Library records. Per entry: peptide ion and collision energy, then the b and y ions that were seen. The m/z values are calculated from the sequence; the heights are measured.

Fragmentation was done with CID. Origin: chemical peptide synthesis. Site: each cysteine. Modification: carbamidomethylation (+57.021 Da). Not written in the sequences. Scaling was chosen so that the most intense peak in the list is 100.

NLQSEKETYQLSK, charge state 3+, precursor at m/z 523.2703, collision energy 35
147.113 1 y1
228.134 8 b2
234.145 2 y2
238.147 1 y4++
319.679 1 y5++
347.229 2 y3
350.685 1 b6++
356.193 4 b3
370.203 2 y6++
415.206 2 b7++
434.724 1 y7++
443.225 1 b4
465.730 5 b8++
475.287 4 y4
498.772 2 y8++
547.262 1 b9++
563.293 2 y9++
572.267 1 b5
606.809 18 y10++
611.291 2 b10++
638.351 7 y5
667.833 1 b11++
670.838 100 y11++
700.362 1 b6
711.349 2 b12++
727.380 5 y12++
739.398 3 y6
829.405 1 b7
868.441 1 y7
930.453 1 b8
996.536 1 y8
1093.516 1 b9
1125.579 1 y9
1212.611 1 y10
1221.575 1 b10

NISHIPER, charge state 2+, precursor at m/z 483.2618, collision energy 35
175.119 8 y1
228.134 21 b2
283.158 1 b5++
304.162 1 y2
315.166 5 b3
326.182 17 y5++
369.698 98 y6++
396.206 1 b7++
401.214 87 y3
426.240 16 y7++
452.225 22 b4
514.298 33 y4
565.309 42 b5
651.357 36 y5
738.389 100 y6
791.405 8 b7
851.473 1 y7

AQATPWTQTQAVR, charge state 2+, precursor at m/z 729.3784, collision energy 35
200.103 1 b2
271.140 4 b3
274.187 2 y2
345.224 3 y3
372.188 16 b4
402.222 1 y7++
469.241 1 b5
473.283 3 y4
495.262 1 y8++
543.788 21 y9++
574.331 7 y5
594.312 13 y10++
629.831 9 y11++
655.320 4 b6
693.860 2 y12++
702.389 7 y6
756.367 1 b7
803.437 9 y7
884.426 3 b8
985.474 2 b9
989.516 4 y8
1086.569 100 y9
1113.532 3 b10
1184.569 2 b11
1187.617 11 y10
1258.654 10 y11
1283.638 7 b12

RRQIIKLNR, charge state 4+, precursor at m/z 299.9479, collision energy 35
88.063 1 y1++
105.075 1 b2+++
145.085 1 y2++
147.761 1 b3+++
157.108 8 b2++
175.119 11 y1
177.452 1 y4+++
185.456 1 b4+++
201.627 16 y3++
221.138 13 b3++
223.150 1 b5+++
252.841 1 y6+++
265.674 7 y4++
265.849 7 b6+++
277.680 35 b4++
289.162 85 y2
295.527 3 y7+++
303.543 2 b7+++
313.210 3 b2
322.216 8 y5++
334.222 31 b5++
341.558 9 b8+++
347.561 32 y8+++
378.758 7 y6++
398.269 100 b6++
402.246 42 y3
441.268 2 b3
442.787 2 y7++
454.811 2 b7++
530.341 6 y4
554.352 1 b4
643.425 1 y5
667.436 1 b5
884.568 1 y7

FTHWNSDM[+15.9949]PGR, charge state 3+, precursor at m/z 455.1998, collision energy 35
165.100 8 y3++
175.119 4 y1
193.595 1 b3++
232.140 4 y2
238.618 17 y4++
249.123 2 b2
286.634 1 b4++
296.131 9 y5++
329.193 100 y3
339.647 9 y6++
343.656 5 b5++
386.182 10 b3
387.172 10 b6++
396.669 7 y7++
444.685 74 b7++
476.229 47 y4
489.709 5 y8++
518.203 44 b8++
558.238 6 y9++
566.729 1 b9++
572.262 3 b4
591.255 12 y5
595.240 2 b10++
608.762 7 y10++
678.288 5 y6
686.305 8 b5
773.337 5 b6
792.331 1 y7
888.363 8 b7
1035.399 2 b8